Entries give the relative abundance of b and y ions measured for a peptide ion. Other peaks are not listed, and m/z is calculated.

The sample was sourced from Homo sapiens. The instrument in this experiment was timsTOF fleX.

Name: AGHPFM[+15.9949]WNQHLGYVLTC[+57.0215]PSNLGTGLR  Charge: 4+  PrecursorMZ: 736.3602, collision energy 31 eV
* (308.692, 0.04) = y6^2
* (345.224, 0.04) = y3
* (446.272, 0.28) = y4
* (457.756, 0.18) = y9^2
* (503.294, 0.23) = y5
* (537.772, 0.37) = y10^2
* (588.296, 0.15) = y11^2
* (611.764, 0.09) = b10^2
* (616.378, 0.37) = y6
* (657.281, 0.15) = b6
* (668.306, 0.20) = b11^2
* (696.817, 0.30) = b12^2
* (730.421, 0.18) = y7
* (778.349, 0.41) = b13^2
* (817.453, 0.20) = y8
* (827.883, 0.33) = b14^2
* (884.425, 0.38) = b15^2
* (914.505, 1.00) = y9
* (934.949, 0.40) = b16^2
* (1014.964, 0.27) = b17^2
* (1074.536, 0.30) = y10
* (1085.462, 0.20) = b9
* (1107.006, 0.34) = b19^2
* (1164.028, 0.10) = b20^2

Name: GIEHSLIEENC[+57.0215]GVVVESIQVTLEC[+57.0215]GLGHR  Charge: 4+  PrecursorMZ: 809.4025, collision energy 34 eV
* (369.199, 0.58) = y3
* (699.336, 0.26) = y6
* (735.380, 0.81) = y13^2
* (799.901, 0.89) = y14^2
* (849.436, 0.53) = y15^2
* (879.457, 0.77) = b8
* (898.970, 1.00) = y16^2
* (977.015, 0.97) = y18^2
* (1008.500, 0.33) = b9
* (1042.510, 0.12) = y9
* (1057.030, 0.48) = y19^2
* (1122.543, 0.13) = b10

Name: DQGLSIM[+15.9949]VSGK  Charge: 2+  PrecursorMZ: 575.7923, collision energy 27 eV
* (291.166, 0.88) = y3
* (301.114, 0.54) = b3
* (414.198, 1.00) = b4
* (501.230, 0.99) = b5
* (537.270, 0.82) = y5
* (650.354, 0.97) = y6
* (737.386, 0.56) = y7
* (761.350, 0.12) = b7
* (850.470, 0.49) = y8
* (907.492, 0.95) = y9
* (947.450, 0.94) = b9
* (1004.472, 0.13) = b10

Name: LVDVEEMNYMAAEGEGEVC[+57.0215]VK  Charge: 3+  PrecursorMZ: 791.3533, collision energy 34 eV
* (328.187, 0.66) = b3
* (406.212, 0.70) = y3
* (427.255, 0.50) = b4
* (505.280, 0.61) = y4
* (556.298, 0.10) = b5
* (574.766, 0.88) = y11^2
* (634.323, 0.09) = y5
* (685.340, 0.26) = b6
* (691.344, 1.00) = y6
* (820.387, 0.22) = y7
* (877.408, 0.56) = y8
* (930.424, 0.23) = b8
* (1006.451, 0.29) = y9
* (1077.488, 0.42) = y10
* (1093.487, 0.34) = b9
* (1148.525, 0.54) = y11
* (1224.527, 0.81) = b10
* (1279.566, 0.21) = y12
* (1295.565, 0.31) = b11

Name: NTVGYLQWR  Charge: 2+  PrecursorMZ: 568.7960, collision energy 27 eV
* (489.257, 0.44) = y3
* (602.341, 0.64) = y4
* (648.335, 0.35) = b6
* (765.404, 0.35) = y5
* (822.426, 1.00) = y6
* (921.494, 0.49) = y7
* (1022.542, 0.56) = y8

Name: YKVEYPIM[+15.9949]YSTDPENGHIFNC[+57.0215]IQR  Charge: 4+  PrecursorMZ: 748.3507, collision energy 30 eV
* (292.166, 0.28) = b2
* (391.234, 0.50) = b3
* (416.262, 0.40) = y3
* (520.277, 0.15) = b4
* (520.760, 0.56) = b8^2
* (602.291, 0.28) = b9^2
* (645.807, 0.35) = b10^2
* (683.340, 1.00) = b5
* (690.335, 0.14) = y5
* (696.331, 0.30) = b11^2
* (742.857, 0.81) = y12^2
* (753.845, 0.50) = b12^2
* (780.393, 0.37) = b6
* (800.370, 0.19) = y13^2
* (837.404, 0.25) = y6
* (850.894, 0.26) = y14^2
* (893.477, 0.38) = b7
* (894.410, 0.76) = y15^2
* (950.488, 0.24) = y7
* (975.942, 0.61) = y16^2
* (1040.512, 0.06) = b8
* (1049.459, 0.42) = y17^2
* (1106.001, 0.34) = y18^2
* (1203.575, 0.09) = b9
* (1258.611, 0.12) = y10
* (1290.608, 0.35) = b10
* (1599.733, 0.12) = y13

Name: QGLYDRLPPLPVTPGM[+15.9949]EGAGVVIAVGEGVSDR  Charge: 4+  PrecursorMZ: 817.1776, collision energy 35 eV
* (299.171, 0.29) = b3
* (377.178, 0.06) = y3
* (472.253, 0.42) = b8^2
* (476.246, 0.35) = y4
* (501.764, 0.41) = y10^2
* (520.780, 0.21) = b9^2
* (533.268, 0.56) = y5
* (551.299, 0.44) = y11^2
* (577.322, 0.43) = b10^2
* (629.344, 0.42) = y13^2
* (662.310, 0.32) = y6
* (675.382, 0.30) = b12^2
* (719.332, 1.00) = y7
* (725.906, 0.60) = b13^2
* (733.363, 0.26) = b6
* (774.433, 0.28) = b14^2
* (818.400, 0.74) = y8
* (846.447, 0.15) = b7
* (876.461, 0.35) = b16^2
* (889.437, 0.71) = y9
* (908.449, 0.40) = y19^2
* (940.982, 0.44) = b17^2
* (969.493, 0.14) = b18^2
* (1002.521, 0.32) = y10
* (1005.012, 0.33) = b19^2
* (1033.522, 0.43) = b20^2
* (1040.552, 0.05) = b9
* (1083.057, 0.27) = b21^2
* (1101.590, 0.33) = y11
* (1113.575, 0.28) = y23^2
* (1132.591, 0.34) = b22^2
* (1153.636, 0.20) = b10
* (1189.133, 0.37) = b23^2
* (1224.651, 0.22) = b24^2
* (1257.680, 0.11) = y13
* (1349.758, 0.05) = b12

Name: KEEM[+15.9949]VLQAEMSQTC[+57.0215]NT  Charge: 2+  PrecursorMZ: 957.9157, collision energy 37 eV
* (394.139, 0.87) = y3
* (534.223, 0.69) = b4
* (710.277, 0.74) = y6
* (874.434, 0.72) = b7
* (970.360, 0.71) = y8
* (1041.398, 1.00) = y9
* (1074.514, 0.90) = b9
* (1205.554, 0.66) = b10
* (1420.645, 0.65) = b12
* (1521.692, 0.13) = b13

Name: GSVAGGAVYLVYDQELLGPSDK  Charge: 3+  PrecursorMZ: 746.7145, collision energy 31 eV
* (315.166, 0.50) = b4
* (372.188, 0.37) = b5
* (446.225, 0.33) = y4
* (493.761, 0.41) = y9^2
* (500.246, 0.49) = b7
* (503.246, 1.00) = y5
* (551.275, 0.41) = y10^2
* (599.315, 0.22) = b8
* (616.330, 0.26) = y6
* (632.806, 0.43) = y11^2
* (682.341, 0.27) = y12^2
* (729.414, 0.74) = y7
* (738.883, 0.12) = y13^2
* (762.378, 0.20) = b9
* (820.414, 0.28) = y14^2
* (858.457, 0.05) = y8
* (875.462, 0.13) = b10
* (933.978, 0.32) = y17^2
* (962.489, 0.23) = y18^2
* (974.531, 0.31) = b11
* (986.515, 0.27) = y9
* (998.007, 0.14) = y19^2
* (1101.542, 0.20) = y10
* (1137.594, 0.25) = b12
* (1264.606, 0.10) = y11
* (1363.674, 0.04) = y12
* (1476.758, 0.05) = y13

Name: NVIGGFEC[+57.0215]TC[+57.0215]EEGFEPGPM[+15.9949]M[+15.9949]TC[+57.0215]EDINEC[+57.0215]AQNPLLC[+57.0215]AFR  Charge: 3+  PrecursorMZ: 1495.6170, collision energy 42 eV
* (322.187, 0.22) = y2
* (393.224, 0.35) = y3
* (553.255, 0.57) = y4
* (666.339, 0.43) = y5
* (876.476, 0.34) = y7
* (975.446, 1.00) = y16^2
* (990.519, 0.23) = y8
* (1189.615, 0.24) = y10
* (1253.020, 0.48) = y20^2
* (1478.688, 0.55) = y12

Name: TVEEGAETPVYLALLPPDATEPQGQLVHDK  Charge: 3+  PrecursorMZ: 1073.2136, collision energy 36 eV
* (399.199, 0.25) = y3
* (459.209, 0.47) = b4
* (516.230, 0.17) = b5
* (587.267, 0.39) = b6
* (716.310, 0.31) = b7
* (816.405, 1.00) = y15^2
* (817.357, 0.06) = b8
* (914.410, 0.40) = b9
* (929.489, 0.16) = y17^2
* (965.007, 0.38) = y18^2
* (1013.479, 0.06) = b10
* (1103.081, 0.34) = y20^2
* (1176.542, 0.17) = b11
* (1201.142, 0.63) = y22^2
* (1251.633, 0.30) = y11
* (1251.666, 0.39) = y23^2
* (1316.187, 0.30) = y24^2
* (1351.705, 0.33) = y25^2
* (1380.216, 0.34) = y26^2
* (1444.737, 0.37) = y27^2
* (1509.259, 0.44) = y28^2
* (1534.750, 0.27) = y14
* (1631.802, 0.06) = y15

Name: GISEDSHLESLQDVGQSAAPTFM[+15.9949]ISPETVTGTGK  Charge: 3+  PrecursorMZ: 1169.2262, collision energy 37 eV
* (663.367, 0.17) = y7
* (791.395, 0.55) = y15^2
* (792.410, 0.19) = y8
* (826.914, 0.43) = y16^2
* (839.389, 0.27) = b8
* (889.463, 0.31) = y9
* (891.911, 0.39) = b17^2
* (905.948, 0.30) = y18^2
* (927.429, 0.37) = b18^2
* (962.948, 0.29) = b19^2
* (969.977, 0.42) = y19^2
* (976.495, 0.27) = y10
* (998.488, 0.49) = y20^2
* (1061.998, 0.32) = b21^2
* (1089.579, 0.27) = y11
* (1135.532, 0.25) = b22^2
* (1168.548, 0.41) = b11
* (1169.565, 1.00) = y23^2
* (1265.592, 0.36) = b24^2
* (1502.732, 0.13) = y29^2
* (1567.724, 0.15) = b15
* (1581.783, 0.13) = y15
* (1695.782, 0.13) = b16

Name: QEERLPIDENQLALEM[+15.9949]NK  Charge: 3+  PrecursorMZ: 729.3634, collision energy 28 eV
* (408.191, 0.41) = y3
* (433.740, 0.17) = b7^2
* (481.752, 0.46) = y8^2
* (491.254, 0.36) = b8^2
* (537.234, 0.38) = y4
* (538.774, 0.47) = y9^2
* (543.252, 0.31) = b4
* (555.775, 0.45) = b9^2
* (612.796, 0.29) = b10^2
* (650.318, 0.46) = y5
* (656.336, 0.43) = b5
* (676.826, 0.41) = b11^2
* (721.355, 1.00) = y6
* (733.368, 0.62) = b12^2
* (768.886, 0.22) = b13^2
* (822.419, 0.38) = y14^2
* (834.439, 0.48) = y7
* (866.473, 0.32) = b7
* (962.498, 0.26) = y8
* (963.467, 0.35) = b16^2
* (964.991, 0.38) = y16^2
* (981.500, 0.30) = b8
* (1076.541, 0.07) = y9
* (1224.585, 0.30) = b10
* (1320.610, 0.29) = y11